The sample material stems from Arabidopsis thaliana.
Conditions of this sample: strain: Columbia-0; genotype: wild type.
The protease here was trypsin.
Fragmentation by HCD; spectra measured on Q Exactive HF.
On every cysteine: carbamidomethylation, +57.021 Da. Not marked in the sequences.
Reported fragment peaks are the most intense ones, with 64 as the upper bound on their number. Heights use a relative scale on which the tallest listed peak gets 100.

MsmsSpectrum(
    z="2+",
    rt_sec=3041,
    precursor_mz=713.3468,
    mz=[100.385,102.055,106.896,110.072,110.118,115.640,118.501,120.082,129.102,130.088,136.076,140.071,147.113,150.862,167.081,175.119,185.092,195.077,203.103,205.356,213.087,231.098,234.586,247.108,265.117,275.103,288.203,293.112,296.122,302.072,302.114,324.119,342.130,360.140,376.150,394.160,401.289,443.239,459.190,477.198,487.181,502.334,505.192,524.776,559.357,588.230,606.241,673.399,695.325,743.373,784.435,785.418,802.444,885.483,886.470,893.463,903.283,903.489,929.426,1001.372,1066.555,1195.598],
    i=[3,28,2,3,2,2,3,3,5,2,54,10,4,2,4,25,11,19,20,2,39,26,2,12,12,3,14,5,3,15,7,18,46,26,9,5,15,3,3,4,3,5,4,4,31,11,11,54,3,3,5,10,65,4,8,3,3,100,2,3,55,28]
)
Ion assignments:
| m/z | ion |
|---|---|
| 175.119 | y1 +R |
| 288.203 | y2 +I |
| 401.289 | y3 +L |
| 502.334 | y4 +T |
| 559.357 | y5 +G |
| 673.399 | y6 +N |
| 802.444 | y7 +E |
| 903.489 | y8 +T |
| 1066.555 | y9 +Y |
| 1195.598 | y10 +E |
| 231.098 | b2 +ET |
| 360.140 | b3 +E |
| 784.435 | y7-H2O |
| 785.418 | y7-NH3 |
| 885.483 | y8-H2O |
| 886.470 | y8-NH3 |
| 443.239 | y8-H2O++ |
| 524.776 | y9-H2O++ |
| 213.087 | b2-H2O |
| 342.130 | b3-H2O |
| 505.192 | b4-H2O |
| 606.241 | b5-H2O |
| 102.055 | a1 |
| 203.103 | a2 |
| 247.108 | YT-H2O internal |
| 265.117 | YT internal |
| 275.103 | EY-H2O internal |
| 293.112 | EY internal |
| 376.150 | TEY-H2O internal |
| 394.160 | TEY internal |
| 136.076 | Y immonium |
Possible identities:
#1 ETEYTENGTLIR, probability 99%
Mods: none
Matched intensity: 82%
Cleavages seen: 10 of 11
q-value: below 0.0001
Neutral mass: 1424.679 Da
Residues whose order the peaks leave open: E1-T2